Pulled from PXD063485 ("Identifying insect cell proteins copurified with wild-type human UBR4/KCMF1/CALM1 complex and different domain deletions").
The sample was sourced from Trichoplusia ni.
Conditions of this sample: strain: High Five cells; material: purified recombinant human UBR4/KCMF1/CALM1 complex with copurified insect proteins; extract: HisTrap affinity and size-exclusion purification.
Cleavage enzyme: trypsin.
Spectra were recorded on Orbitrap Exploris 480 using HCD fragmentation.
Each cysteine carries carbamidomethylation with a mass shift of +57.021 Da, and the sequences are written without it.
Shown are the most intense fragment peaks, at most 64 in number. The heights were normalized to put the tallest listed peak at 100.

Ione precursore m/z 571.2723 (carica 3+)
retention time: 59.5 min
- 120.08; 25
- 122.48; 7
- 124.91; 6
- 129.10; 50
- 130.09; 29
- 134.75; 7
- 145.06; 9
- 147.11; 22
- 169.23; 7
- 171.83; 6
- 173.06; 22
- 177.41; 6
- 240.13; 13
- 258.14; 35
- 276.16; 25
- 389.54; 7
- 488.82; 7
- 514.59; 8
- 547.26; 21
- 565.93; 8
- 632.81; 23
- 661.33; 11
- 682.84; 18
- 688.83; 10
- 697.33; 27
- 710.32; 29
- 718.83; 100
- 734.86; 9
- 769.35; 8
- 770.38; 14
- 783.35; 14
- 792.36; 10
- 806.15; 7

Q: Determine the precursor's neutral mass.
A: First m/z − 1.00728, then × 3: 1710.795 Da.

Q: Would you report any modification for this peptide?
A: Yes, record carbamylation on the N-terminus.

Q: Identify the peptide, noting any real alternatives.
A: {"[+43.0058]-EAFQFRRDVEDEK": 0.90}

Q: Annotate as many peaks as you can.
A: 120.08 immonium F, 129.10 y(1)-H2O, 130.09 y(1)-NH3, 145.06 a(1), 147.11 y(1), 173.06 b(1), 258.14 y(2)-H2O, 276.16 y(2), 547.26 b(8)++, 710.32 b(11)-NH3++, 718.83 b(11)++, 734.86 y(11)++, 770.38 y(12)++, 783.35 b(12)++

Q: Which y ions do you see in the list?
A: y1, y2, y11 and y12.

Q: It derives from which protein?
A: Spectrin beta chain (LOC113495669, A0A7E5VQ84), residues 1487 to 1499.